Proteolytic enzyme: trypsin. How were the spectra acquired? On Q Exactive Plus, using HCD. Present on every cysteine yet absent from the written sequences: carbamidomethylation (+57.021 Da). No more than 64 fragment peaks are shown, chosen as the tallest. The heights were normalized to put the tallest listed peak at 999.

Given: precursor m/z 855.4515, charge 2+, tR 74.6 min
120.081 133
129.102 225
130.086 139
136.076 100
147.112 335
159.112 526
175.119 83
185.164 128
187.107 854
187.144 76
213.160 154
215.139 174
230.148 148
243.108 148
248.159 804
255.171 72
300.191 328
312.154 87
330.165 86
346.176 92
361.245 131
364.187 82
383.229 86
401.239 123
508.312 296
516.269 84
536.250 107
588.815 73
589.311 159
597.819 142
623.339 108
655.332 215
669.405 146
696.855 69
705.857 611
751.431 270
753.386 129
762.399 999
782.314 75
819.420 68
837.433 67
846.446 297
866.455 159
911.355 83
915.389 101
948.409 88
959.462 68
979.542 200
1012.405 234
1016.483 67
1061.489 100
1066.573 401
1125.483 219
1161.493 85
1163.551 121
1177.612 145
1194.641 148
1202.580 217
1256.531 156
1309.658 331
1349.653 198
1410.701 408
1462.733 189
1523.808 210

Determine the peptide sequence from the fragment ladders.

Given a precursor m/z of 855.4515 and a charge of 2+, the neutral mass equals 1708.888 Da.

y series, C-terminal residue first, counted from water plus a proton (19.018):
y1 147.112: +128.094 = K
y2 248.159: +101.047 = T
y3 361.245: +113.086 = L/I
y4 508.312: +147.067 = F
y5 623.339: +115.027 = D
y6 751.431: +128.092 = K
y7 866.455: +115.024 = D
y8 979.542: +113.087 = L/I
y9 1066.573: +87.031 = S
y10 1194.641: +128.068 = Q
y11 1309.658: +115.017 = D
y12 1410.701: +101.043 = T
The whole peptide (MH+) lies 299.19 above the last y ion, matching a gap, not read here

The b series goes from the N-terminus, and its starting value is a proton (1.007):
b2 187.107: +186.100 = maybe S + V; order not shown
b3 300.191: +113.084 = L/I
b4 401.239: +101.048 = T
b5 516.269: +115.030 = D
b? 959.462: +443.193 = a gap, not read here
b? 1202.580: +243.118 = maybe D + K, or G + W, or R + S; order not shown
b? 1349.653: +147.073 = F
b? 1462.733: +113.080 = L/I
What remains between the final b ion and the whole peptide (MH+, less water)? 229.15 = maybe K + T; order not shown

Partial sequence: [186.100]LTDQSLDKDFLTK. L stands for leucine or isoleucine, which have the same mass.

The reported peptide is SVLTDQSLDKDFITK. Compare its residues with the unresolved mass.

Gap 186.100 -> SV (186.100)
The peptide's calculated mass is 1708.888 Da.

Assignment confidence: very strong
Labelled peaks: 147.11 is y1 | 248.16 is y2 | 361.25 is y3 | 508.31 is y4 | 623.34 is y5 | 751.43 is y6 | 866.46 is y7 | 979.54 is y8 | 1066.57 is y9 | 1194.64 is y10 | 597.82 is y10^2 | 1309.66 is y11 | 655.33 is y11^2 | 1410.70 is y12 | 705.86 is y12^2 | 762.40 is y13^2 | 187.11 is b2 | 300.19 is b3 | 401.24 is b4 | 516.27 is b5 | 959.46 is b9 | 1202.58 is b11 | 1349.65 is b12 | 1462.73 is b13 | 129.10 is y1-H2O | 130.09 is y1-NH3 | 230.15 is y2-H2O | 1177.61 is y10-NH3 | 588.82 is y10-H2O^2 | 589.31 is y10-NH3^2 | 696.86 is y12-H2O^2 | 753.39 is y13-H2O^2 | 383.23 is b4-H2O | 159.11 is a2 | 846.45 is precursor-H2O^2 | 187.14 is int. LT-CO | 215.14 is int. LT | 312.15 is int. LTD-H2O | 330.17 is int. LTD | 120.08 is imm(F)
Further peaks fit a co-eluting peptide: VLNQMLTEMDGM[+15.9949]NAK (2+, m/z 855.90): 213.16 is b2 | 536.25 is y5 | 782.31 is y7 | 911.36 is y8 | 1012.41 is y9 | 1125.48 is y10 | 1256.53 is y11